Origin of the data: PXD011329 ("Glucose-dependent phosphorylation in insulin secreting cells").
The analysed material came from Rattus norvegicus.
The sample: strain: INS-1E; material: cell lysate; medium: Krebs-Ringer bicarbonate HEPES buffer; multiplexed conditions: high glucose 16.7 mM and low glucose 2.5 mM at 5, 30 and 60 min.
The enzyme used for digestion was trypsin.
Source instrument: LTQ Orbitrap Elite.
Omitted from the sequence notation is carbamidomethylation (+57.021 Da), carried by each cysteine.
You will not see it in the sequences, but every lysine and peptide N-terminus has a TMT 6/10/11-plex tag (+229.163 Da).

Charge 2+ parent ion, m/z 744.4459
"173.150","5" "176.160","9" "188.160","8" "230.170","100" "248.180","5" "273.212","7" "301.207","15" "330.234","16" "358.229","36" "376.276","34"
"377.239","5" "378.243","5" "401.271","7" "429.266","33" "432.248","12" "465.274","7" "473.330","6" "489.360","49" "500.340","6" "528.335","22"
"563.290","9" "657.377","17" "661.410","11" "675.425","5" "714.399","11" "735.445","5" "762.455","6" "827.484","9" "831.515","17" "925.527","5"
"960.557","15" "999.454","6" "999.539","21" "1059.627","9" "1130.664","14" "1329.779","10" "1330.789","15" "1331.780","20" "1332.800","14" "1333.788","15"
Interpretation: QAVEGLGDLK
Chance of being right: 99%
Error: +0.8 ppm; Explained intensity: 69%; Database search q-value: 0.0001; Observed mass: 1486.877 Da
What each peak is:
y(1): 376.276
y(2): 489.360
y(4): 661.410
y(6): 831.515
y(7): 960.557
y(8): 1059.627
y(9): 1130.664
b(1): 358.229
b(2): 429.266
b(3): 528.335
b(4): 657.377
b(5): 714.399
b(6): 827.484
b(8): 999.539
a(1): 330.234
a(2): 401.271
a(3): 500.340
precursor-H2O++: 735.445
whole tag: 230.170